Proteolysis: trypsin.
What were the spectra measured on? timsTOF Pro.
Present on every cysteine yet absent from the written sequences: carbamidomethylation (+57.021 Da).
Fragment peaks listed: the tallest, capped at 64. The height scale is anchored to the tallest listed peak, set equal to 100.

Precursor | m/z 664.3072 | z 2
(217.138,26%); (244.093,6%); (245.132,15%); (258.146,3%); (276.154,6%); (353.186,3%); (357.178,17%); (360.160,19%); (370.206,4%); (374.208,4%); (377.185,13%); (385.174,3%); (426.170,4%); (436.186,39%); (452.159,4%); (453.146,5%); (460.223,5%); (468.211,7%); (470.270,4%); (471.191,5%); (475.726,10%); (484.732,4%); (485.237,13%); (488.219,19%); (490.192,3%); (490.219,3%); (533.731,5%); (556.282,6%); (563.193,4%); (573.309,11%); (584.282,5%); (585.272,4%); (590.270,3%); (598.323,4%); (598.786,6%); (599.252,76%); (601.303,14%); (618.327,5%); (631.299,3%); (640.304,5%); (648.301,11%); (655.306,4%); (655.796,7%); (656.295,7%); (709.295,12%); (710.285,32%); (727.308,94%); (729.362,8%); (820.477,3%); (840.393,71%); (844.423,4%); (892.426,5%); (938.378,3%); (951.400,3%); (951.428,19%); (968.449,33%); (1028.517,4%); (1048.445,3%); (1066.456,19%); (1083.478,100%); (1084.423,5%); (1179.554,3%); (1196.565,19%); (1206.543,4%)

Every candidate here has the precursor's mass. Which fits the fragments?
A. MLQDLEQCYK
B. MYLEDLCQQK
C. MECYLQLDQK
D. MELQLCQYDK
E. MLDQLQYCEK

E fits best.

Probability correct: 99%
Labelled peaks:
m/z 217.138: a2+
m/z 244.093: internal DQ
m/z 245.132: b2+
m/z 258.146: y2-H2O+
m/z 276.154: y2+
m/z 357.178: internal LDQ
m/z 360.160: b3+
m/z 436.186: y3+
m/z 452.159: internal QYC
m/z 453.146: internal YCE
m/z 460.223: a4+
m/z 471.191: b4-NH3+
m/z 475.726: y7-H2O++
m/z 484.732: y7++
m/z 485.237: internal DQLQ
m/z 488.219: b4+
m/z 533.731: y8-NH3++
m/z 573.309: a5+
m/z 584.282: b5-NH3+
m/z 590.270: y9-NH3++
m/z 598.786: y9++
m/z 599.252: y4+
m/z 601.303: b5+
m/z 655.306: parent-H2O++
m/z 655.796: parent-NH3++
m/z 656.295: parent-NH3++ 13C
m/z 709.295: y5-H2O+
m/z 710.285: y5-NH3+
m/z 727.308: y5+
m/z 729.362: b6+
m/z 840.393: y6+
m/z 892.426: b7+
m/z 951.428: y7-NH3+
m/z 968.449: y7+
m/z 1066.456: y8-NH3+
m/z 1083.478: y8+
m/z 1196.565: y9+